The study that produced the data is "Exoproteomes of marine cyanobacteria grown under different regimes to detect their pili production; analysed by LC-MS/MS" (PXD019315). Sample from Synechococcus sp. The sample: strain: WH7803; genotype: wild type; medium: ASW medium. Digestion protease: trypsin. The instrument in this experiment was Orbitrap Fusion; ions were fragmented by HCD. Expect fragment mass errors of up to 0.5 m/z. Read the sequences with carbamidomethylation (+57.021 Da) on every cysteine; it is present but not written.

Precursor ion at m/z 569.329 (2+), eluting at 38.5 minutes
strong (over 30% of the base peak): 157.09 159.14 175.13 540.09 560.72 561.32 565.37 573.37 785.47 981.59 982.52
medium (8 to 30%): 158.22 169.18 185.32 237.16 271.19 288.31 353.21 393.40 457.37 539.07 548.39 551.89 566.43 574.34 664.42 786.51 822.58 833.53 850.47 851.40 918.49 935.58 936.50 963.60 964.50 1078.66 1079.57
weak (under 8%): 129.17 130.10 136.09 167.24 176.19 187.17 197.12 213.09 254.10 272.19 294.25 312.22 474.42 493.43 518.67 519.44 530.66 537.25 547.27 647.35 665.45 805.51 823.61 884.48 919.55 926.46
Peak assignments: 175.13 y1 +R | 288.31 y2 +L | 474.42 y3 +W | 573.37 y4 +V | 785.47 y6 +PD | 393.40 y6^2+ | 884.48 y7 +V | 981.59 y8 +P | 254.10 b2 +RP | 353.21 b3 +V | 565.37 b5 +PD | 664.42 b6 +V | 850.47 b7 +W | 963.60 b8 +L | 157.09 y1-H2O | 271.19 y2-NH3 | 457.37 y3-NH3 | 237.16 b2-NH3 | 547.27 b5-H2O | 548.39 b5-NH3 | 647.35 b6-NH3 | 833.53 b7-NH3 | 129.17 a1 | 537.25 a5 | 935.58 a8 | 560.72 p-H2O^2+ | 159.14 imm W | 566.43 b5 isotope | 574.34 y4 isotope | 665.45 b6 isotope | 786.51 y6 isotope | 851.40 b7 isotope | 964.50 b8 isotope | 982.52 y8 isotope
Suggested sequence: RPVPDVWLR
Assignment confidence: 99%
Formula: C53H84N16O12; Monoisotopic mass: 1136.6455 Da; Explained intensity: 73%; Residues the ladder does not order: P4-D5